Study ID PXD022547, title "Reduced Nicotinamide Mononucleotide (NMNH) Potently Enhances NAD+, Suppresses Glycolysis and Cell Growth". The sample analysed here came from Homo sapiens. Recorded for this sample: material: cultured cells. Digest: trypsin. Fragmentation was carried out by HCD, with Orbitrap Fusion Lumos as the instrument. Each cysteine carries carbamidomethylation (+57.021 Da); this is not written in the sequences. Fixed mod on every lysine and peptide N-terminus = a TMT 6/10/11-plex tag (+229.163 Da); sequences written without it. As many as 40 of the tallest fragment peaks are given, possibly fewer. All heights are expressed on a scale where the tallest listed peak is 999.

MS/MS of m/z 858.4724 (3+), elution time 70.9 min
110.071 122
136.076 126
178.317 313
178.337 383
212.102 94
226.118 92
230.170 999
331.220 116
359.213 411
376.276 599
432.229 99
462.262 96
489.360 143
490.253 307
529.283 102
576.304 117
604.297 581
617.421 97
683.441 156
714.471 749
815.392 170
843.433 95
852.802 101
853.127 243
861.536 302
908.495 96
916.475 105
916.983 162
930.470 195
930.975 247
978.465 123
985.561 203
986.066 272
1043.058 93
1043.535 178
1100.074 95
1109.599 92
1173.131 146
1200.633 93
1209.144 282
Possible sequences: {"EMNPNYTEFKFPQIK": 0.99}
Molecular formula: C111[13C]12H188N23[15N]3O31S
Calculated mass: 2572.3968 Da
Error: -0.6 ppm
Explained intensity: 69%
Bonds covered: 10 of 14
Residues whose order the peaks leave open: P4-N5, Y6-E8, F9-K10
Matched peaks:
110.071 122 ?
136.076 126 imm Y
178.317 313 ?
178.337 383 ?
212.102 94 internal NP
226.118 92 internal PQ
230.170 999 intact tag
331.220 116 a1
359.213 411 b1
376.276 599 y1
432.229 99 ?
462.262 96 a2
489.360 143 y2
490.253 307 b2
529.283 102 ?
576.304 117 a3
604.297 581 b3
617.421 97 y3
683.441 156 y7^2
714.471 749 y4
815.392 170 b5
843.433 95 ?
852.802 101 precursor-NH3^3
853.127 243 ?
861.536 302 y5
908.495 96 ?
916.475 105 ?
916.983 162 ?
930.470 195 b11^2
930.975 247 b11^2+i
978.465 123 ?
985.561 203 y12^2
986.066 272 y12^2+i
1043.058 93 ?
1043.535 178 ?
1100.074 95 ?
1109.599 92 ?
1173.131 146 ?
1200.633 93 ?
1209.144 282 ?